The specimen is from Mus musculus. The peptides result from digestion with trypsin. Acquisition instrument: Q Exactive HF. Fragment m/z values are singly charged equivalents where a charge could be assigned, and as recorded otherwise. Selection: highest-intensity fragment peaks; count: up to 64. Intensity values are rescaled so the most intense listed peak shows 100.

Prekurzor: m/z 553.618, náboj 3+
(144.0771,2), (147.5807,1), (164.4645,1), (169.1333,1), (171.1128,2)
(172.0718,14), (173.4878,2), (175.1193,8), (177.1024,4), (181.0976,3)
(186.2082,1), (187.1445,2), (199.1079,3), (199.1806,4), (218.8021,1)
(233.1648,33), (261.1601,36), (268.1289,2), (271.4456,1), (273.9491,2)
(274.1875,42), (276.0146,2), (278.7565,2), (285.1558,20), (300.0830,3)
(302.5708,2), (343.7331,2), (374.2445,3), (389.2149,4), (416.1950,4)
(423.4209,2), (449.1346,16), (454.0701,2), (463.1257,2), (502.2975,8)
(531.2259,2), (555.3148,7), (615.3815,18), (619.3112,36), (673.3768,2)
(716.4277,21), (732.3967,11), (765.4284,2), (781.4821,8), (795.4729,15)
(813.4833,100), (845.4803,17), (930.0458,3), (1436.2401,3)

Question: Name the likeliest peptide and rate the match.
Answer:
1. NGIMDSDIPTLLDVR | 0.99

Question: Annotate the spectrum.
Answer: a_2 (144.0771), int(GI) (171.1128), b_2 (172.0718), y_1 (175.1193), int(PT-H2O) (181.0976), int(PT) (199.1079), b_3-NH3 (268.1289), y_2 (274.1875), b_3 (285.1558), y_3 (389.2149), b_4 (416.1950), int(MDSD) (449.1346), y_4 (502.2975), b_5 (531.2259), y_5 (615.3815), y_6 (716.4277), y_7-H2O (795.4729), y_7 (813.4833)

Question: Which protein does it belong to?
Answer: NACHT, LRR and PYD domains-containing protein 4C (Nlrp4c, Q3TKR3), residues 421 to 435.